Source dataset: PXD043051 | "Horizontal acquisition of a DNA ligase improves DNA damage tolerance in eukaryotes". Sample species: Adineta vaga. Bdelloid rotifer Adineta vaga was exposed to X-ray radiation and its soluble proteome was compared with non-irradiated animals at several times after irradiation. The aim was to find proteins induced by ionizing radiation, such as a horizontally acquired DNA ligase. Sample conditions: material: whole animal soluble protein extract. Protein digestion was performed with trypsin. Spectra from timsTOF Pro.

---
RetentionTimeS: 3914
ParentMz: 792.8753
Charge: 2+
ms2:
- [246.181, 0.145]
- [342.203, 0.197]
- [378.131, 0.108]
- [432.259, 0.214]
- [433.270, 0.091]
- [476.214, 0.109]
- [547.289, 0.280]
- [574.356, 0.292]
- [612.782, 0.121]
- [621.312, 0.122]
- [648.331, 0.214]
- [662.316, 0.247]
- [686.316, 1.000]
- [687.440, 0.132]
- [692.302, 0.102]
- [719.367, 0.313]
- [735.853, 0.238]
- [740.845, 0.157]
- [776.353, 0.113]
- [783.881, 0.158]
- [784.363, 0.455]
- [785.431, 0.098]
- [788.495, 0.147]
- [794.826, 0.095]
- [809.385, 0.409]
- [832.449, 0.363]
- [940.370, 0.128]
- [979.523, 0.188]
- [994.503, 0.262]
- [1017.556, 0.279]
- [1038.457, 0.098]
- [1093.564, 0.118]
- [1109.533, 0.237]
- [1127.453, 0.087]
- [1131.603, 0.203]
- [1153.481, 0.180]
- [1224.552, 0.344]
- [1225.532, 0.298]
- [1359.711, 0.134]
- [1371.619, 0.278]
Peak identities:
246.18: y2
378.13: internal FDD
432.26: y3
476.21: b4
547.29: y4
612.78: y10++
662.32: y5
686.32: y11++
735.85: y12++
776.35: b7
784.36: p-NH3++
809.39: y6
994.50: y8
1038.46: b9
1109.53: y9
1153.48: b10
1224.55: y10
1371.62: y11
Proposed peptide: NVFDDGKFDDWVK (prob. 99%)
Mods: none
Theoretical neutral mass: 1583.7256 Da
Precursor mass error: +6.6 ppm
Explained intensity: 55%
Cleavages seen: 10 of 12
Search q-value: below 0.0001
Residues the ladder does not order: G6-K7, V12-K13